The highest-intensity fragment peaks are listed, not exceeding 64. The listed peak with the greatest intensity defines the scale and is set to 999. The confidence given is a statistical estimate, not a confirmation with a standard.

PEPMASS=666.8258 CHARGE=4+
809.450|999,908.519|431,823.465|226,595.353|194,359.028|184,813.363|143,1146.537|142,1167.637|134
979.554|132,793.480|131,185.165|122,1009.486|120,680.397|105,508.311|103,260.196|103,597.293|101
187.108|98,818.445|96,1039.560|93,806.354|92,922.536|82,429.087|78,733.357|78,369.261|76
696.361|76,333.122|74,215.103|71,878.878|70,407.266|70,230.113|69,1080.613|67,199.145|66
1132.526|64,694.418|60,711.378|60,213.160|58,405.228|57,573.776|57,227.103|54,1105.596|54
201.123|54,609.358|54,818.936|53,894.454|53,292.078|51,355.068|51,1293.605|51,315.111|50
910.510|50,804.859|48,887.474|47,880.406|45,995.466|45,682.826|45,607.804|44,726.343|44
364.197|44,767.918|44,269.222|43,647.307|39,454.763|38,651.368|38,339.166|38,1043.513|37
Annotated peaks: 260.20 -> y2, 407.27 -> y3, 508.31 -> y4, 651.37 -> y5, 894.45 -> y7, 1009.49 -> y8, 1146.54 -> y9, 573.78 -> y9(2+), 1293.61 -> y10, 647.31 -> y10(2+), 682.83 -> y11(2+), 733.36 -> y12(2+), 813.36 -> y13(2+), 878.88 -> y14(2+), 213.16 -> b2, 369.26 -> b3, 595.35 -> b5, 694.42 -> b6, 809.45 -> b7, 405.23 -> b7(2+), 908.52 -> b8, 454.76 -> b8(2+), 1039.56 -> b9, 804.86 -> y13-NH3(2+), 185.17 -> a2, 187.11 -> internal VD-CO, 215.10 -> internal VD, 227.10 -> internal PE, 292.08 -> internal MC(+57.02), 315.11 -> internal C(+57.02)TA-H2O, 333.12 -> internal C(+57.02)TA
Potential peptides:
1) LVRPEVDVMC(+57.02)TAFHDNEE(+14.02)TFLK	likely, 80%
2) LVRPEVDVMC(+57.02)TAFHDNE(+14.02)ETFLK	unlikely, 10%
The peaks do not settle the modification site.
Taxon: Homo sapiens; Precursor neutral mass: 2663.274 Da

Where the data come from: Sample source (organism): Homo sapiens. The sample: material: wound fluid; clinical group: fingertip amputation wound; treatment: silicone finger cap. Protease used: trypsin. The instrument was Q Exactive HF.